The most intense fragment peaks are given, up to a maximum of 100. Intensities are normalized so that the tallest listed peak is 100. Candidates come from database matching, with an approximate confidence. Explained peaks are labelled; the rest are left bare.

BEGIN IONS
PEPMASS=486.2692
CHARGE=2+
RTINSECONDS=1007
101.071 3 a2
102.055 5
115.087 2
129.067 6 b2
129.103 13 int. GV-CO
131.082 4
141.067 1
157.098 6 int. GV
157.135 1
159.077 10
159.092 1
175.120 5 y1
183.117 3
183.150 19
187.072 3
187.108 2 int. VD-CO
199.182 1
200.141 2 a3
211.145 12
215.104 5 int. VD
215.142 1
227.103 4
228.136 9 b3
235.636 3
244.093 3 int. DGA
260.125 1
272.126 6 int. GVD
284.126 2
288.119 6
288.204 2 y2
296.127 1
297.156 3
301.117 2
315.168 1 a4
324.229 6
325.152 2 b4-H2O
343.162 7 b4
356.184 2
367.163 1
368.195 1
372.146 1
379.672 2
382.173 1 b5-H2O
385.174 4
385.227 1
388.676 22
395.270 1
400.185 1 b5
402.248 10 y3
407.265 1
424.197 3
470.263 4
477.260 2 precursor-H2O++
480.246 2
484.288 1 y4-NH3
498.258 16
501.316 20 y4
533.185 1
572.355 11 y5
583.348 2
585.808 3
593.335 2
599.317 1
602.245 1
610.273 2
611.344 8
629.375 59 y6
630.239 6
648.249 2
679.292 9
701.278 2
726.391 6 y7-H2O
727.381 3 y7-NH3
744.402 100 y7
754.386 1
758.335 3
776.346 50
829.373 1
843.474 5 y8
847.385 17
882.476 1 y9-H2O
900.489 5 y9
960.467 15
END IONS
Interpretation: AGVDGAVNIR
Estimated probability: 99%
Next best: -
Modified residues: none | Bonds covered: 9 of 9 | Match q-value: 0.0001 | Protein match: NADPH-dependent glutamate synthase beta chain (SAMN02745219_00786, A0A1M6CWT1) | Stretches of unproven order: none

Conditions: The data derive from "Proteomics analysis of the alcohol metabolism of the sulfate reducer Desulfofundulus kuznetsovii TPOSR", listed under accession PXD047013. Taxon: Desulfofundulus sp. TPOSR. Sample details: strain: TPOSR (DSM 110707); genome: GCF_011393055.1; material: cells; treatment: lactate (20 mM) as electron donor; time: mid-exponential phase. Peptides were produced with trypsin as the protease. The mass spectrometer used was Orbitrap Exploris 480, with HCD as the fragmentation method.